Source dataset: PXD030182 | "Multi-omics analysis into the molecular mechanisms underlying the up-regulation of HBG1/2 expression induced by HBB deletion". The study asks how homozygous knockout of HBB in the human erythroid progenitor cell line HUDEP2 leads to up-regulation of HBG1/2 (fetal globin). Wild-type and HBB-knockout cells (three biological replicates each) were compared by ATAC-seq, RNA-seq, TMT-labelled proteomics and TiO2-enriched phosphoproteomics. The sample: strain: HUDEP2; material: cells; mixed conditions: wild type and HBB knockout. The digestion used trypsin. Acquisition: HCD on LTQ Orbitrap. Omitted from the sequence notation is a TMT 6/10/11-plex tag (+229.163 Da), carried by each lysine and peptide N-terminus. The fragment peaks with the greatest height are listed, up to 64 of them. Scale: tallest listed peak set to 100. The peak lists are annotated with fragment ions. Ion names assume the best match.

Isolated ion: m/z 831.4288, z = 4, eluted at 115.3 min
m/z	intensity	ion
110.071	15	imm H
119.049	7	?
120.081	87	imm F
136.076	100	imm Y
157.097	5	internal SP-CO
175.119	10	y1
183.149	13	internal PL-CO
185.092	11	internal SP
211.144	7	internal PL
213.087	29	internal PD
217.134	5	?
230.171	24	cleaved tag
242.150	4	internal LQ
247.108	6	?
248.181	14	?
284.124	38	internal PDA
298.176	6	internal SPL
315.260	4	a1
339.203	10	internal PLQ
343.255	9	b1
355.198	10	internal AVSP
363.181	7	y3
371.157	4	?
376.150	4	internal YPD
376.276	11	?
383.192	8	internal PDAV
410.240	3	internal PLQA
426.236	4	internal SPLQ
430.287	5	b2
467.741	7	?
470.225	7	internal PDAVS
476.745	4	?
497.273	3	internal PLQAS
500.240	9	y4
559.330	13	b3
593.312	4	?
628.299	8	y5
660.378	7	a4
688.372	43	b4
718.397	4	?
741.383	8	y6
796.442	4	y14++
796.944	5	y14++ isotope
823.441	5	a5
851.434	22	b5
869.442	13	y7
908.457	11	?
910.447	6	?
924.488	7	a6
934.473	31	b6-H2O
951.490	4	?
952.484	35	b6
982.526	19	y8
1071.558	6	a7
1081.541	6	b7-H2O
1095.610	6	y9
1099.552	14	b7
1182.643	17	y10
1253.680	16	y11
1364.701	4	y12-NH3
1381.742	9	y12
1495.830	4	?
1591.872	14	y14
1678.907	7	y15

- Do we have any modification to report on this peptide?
  Nope.

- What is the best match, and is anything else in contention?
  LSEEYTFYPDAVSPLQASILQLQHGMR
Probability correct: 0.99

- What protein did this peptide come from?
  Midasin (MDN1, Q9NU22), residues 3386 to 3412.

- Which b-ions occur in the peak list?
  b1, b2, b3, b4, b5, b6 and b7.